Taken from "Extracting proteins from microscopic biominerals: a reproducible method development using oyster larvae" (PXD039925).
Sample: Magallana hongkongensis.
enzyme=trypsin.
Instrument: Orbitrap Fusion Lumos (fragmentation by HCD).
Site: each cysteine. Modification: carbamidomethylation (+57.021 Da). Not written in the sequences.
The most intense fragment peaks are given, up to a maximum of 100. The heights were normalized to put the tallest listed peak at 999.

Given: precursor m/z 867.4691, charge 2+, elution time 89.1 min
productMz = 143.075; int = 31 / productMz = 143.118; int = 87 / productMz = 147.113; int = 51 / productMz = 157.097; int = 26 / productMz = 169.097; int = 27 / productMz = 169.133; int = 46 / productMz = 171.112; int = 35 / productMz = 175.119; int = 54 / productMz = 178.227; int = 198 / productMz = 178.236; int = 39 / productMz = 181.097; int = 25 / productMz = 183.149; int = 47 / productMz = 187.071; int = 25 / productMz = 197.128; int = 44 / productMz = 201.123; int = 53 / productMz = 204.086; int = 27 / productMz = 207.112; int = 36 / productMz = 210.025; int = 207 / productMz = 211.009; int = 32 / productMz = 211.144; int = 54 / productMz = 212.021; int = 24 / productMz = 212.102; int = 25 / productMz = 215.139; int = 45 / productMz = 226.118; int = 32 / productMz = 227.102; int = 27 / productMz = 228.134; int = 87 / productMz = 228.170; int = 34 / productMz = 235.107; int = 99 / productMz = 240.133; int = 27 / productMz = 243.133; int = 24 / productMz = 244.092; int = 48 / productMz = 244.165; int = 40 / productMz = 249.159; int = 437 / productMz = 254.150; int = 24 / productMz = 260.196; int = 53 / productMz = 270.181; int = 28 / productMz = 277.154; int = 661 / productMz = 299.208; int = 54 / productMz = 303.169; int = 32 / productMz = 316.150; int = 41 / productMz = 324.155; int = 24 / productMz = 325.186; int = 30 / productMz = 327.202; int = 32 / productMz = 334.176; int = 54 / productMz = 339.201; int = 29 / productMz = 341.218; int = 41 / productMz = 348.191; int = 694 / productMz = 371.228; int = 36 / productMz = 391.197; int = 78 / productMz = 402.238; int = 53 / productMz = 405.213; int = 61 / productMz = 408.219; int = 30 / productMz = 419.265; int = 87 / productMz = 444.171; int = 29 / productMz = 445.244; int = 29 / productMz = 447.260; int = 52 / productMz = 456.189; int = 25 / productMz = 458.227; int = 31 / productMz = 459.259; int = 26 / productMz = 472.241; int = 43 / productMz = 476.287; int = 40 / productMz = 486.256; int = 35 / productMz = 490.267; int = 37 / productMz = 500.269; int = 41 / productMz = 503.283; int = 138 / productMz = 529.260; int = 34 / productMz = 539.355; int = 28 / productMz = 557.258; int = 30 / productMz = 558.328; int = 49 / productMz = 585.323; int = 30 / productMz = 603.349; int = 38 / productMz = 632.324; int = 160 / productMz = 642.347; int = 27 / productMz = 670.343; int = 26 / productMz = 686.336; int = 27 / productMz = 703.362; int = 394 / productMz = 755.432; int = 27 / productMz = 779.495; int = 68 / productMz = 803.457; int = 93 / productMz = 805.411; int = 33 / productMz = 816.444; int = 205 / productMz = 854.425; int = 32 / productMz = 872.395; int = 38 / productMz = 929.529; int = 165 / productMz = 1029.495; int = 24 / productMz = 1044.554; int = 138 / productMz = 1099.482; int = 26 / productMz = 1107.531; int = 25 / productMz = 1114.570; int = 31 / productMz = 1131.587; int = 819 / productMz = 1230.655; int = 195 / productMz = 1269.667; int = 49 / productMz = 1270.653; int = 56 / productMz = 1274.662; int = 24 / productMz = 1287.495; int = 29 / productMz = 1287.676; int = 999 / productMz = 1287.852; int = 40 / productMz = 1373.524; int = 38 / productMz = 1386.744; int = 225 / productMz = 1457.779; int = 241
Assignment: LYAVGVSDLIAENELK (near certain)
Formula: C78H128N18O26 | Error: -0.6 ppm | Intensity explained: 73% | Bond coverage: 13 of 15 | Precursor neutral mass: 1732.924 Da
Labelled peaks:
143.118,internal AV-CO
147.113,y_1
157.097,internal VG
171.112,internal AV
207.112,internal YA-CO
215.139,internal EL-CO
228.134,internal AVG
235.107,internal YA
243.133,internal EL
244.092,internal EN
249.159,a_2
260.196,y_2
277.154,b_2
316.150,internal SDL
327.202,internal AVGV
334.176,internal YAV
348.191,b_3
371.228,y_3-H2O
391.197,internal YAVG
419.265,a_4
444.171,internal AENE
447.260,b_4
486.256,y_4-NH3
503.283,y_4
603.349,b_6
632.324,y_5
686.336,y_6-NH3
703.362,y_6
805.411,b_8
816.444,y_7
929.529,y_8
1044.554,y_9
1114.570,y_10-NH3
1131.587,y_10
1230.655,y_11
1269.667,y_12-H2O
1270.653,y_12-NH3
1287.676,y_12
1386.744,y_13
1457.779,y_14